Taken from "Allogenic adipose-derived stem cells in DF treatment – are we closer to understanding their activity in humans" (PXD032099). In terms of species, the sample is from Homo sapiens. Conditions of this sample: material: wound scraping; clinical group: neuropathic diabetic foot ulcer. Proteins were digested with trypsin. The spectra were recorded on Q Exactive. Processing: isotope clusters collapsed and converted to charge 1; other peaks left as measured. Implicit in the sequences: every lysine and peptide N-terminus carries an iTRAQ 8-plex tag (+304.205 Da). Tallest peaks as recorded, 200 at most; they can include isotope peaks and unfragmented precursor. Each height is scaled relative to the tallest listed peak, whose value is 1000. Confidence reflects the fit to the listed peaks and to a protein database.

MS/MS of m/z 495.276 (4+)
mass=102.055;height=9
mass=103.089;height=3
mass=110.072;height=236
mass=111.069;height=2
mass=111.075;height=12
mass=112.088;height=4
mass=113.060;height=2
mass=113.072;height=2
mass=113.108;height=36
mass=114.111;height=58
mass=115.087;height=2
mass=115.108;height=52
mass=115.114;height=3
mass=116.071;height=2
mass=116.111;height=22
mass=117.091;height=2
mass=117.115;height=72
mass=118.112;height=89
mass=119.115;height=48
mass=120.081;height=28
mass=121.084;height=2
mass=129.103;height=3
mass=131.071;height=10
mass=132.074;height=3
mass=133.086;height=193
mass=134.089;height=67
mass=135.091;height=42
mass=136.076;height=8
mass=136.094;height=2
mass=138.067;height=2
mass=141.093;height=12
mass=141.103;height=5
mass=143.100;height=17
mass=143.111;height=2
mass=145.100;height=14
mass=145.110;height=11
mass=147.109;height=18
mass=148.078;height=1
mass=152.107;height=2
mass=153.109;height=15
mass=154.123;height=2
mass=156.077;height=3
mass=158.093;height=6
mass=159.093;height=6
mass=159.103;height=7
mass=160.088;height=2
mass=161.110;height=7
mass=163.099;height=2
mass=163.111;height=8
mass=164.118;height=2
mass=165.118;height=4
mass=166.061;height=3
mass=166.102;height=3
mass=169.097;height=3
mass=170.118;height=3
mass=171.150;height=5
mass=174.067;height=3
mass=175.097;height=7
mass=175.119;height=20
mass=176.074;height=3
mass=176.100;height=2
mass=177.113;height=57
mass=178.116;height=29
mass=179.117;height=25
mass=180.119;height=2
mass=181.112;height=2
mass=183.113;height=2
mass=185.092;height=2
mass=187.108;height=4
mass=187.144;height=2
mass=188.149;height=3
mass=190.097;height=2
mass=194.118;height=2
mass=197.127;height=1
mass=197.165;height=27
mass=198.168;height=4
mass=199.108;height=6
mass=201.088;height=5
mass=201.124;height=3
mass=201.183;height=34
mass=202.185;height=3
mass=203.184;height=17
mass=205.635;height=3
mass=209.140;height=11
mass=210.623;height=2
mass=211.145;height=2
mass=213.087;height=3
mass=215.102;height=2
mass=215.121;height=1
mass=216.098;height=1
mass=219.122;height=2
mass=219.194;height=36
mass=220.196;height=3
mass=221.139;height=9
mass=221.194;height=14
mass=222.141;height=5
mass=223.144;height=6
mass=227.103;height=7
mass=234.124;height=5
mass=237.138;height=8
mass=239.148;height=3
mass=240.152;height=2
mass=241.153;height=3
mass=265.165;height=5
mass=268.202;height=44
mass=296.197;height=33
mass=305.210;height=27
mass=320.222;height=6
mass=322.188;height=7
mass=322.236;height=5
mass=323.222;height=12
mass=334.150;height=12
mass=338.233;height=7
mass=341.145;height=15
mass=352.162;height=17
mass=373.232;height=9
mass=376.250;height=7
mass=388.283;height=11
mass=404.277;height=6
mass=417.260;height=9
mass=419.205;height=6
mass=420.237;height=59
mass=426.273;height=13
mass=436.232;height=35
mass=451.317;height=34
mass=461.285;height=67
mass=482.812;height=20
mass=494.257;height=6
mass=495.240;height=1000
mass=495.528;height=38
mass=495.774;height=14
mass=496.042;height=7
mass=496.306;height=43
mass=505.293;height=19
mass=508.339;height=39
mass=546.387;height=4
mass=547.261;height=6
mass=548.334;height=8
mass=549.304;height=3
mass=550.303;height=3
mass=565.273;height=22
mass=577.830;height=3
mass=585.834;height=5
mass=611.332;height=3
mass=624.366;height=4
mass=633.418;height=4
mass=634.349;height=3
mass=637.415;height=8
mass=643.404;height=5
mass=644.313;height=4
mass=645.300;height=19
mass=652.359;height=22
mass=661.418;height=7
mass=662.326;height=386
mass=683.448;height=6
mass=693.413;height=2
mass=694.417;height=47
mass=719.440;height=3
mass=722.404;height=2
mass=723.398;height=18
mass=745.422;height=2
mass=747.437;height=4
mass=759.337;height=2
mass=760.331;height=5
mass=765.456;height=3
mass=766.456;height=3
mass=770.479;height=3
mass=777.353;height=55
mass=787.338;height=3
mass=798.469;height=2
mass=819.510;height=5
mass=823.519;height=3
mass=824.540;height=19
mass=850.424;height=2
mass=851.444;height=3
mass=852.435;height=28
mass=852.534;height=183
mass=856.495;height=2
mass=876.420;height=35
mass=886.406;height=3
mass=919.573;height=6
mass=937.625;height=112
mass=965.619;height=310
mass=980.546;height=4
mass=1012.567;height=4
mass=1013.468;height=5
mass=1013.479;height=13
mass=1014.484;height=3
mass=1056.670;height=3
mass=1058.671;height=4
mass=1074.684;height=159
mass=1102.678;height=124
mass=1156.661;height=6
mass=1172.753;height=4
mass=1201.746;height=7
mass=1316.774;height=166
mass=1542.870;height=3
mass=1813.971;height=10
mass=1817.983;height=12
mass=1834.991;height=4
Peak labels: 175.119 -> y1 | 322.188 -> y2 | 436.232 -> y3 | 565.273 -> y4 | 662.326 -> y5 | 777.353 -> y6 | 876.420 -> y7 | 1013.479 -> y8 | 420.237 -> b1 | 852.534 -> b2 | 965.619 -> b3 | 1102.678 -> b4 | 1201.746 -> b5 | 1316.774 -> b6 | 1542.870 -> b8 | 158.093 -> y1-NH3 | 419.205 -> y3-NH3 | 547.261 -> y4-H2O | 644.313 -> y5-H2O | 645.300 -> y5-NH3 | 759.337 -> y6-H2O | 760.331 -> y6-NH3 | 824.540 -> a2 | 937.625 -> a3 | 1074.684 -> a4 | 185.092 -> int. DP-CO | 187.108 -> int. VD-CO | 199.108 -> int. PE-CO | 213.087 -> int. DP | 215.102 -> int. VD | 227.103 -> int. PE | 341.145 -> int. PEN | 352.162 -> int. HVD | 546.387 -> int. KL | 683.448 -> int. KLH | 102.055 -> immonium E | 110.072 -> immonium H | 112.088 -> immonium R-NH3 | 305.210 -> intact tag | 113.108 -> tag reporter | 114.111 -> tag reporter | 115.108 -> tag reporter | 115.114 -> tag reporter | 116.111 -> tag reporter | 117.115 -> tag reporter | 118.112 -> tag reporter | 119.115 -> tag reporter | 111.075 -> immonium H iso1 | 1014.484 -> y8 iso1
Best hit: DKLHVDPENFR
Match confidence: 99%
Also possible: none in contention
Modified residues: only the fixed ones | Calculated monoisotopic mass: 1977.0893 Da | Explained intensity: 49% | Neutral mass: 1977.075 Da | Cleavage: one end was not made by the enzyme | Order not fixed by the main ion series: none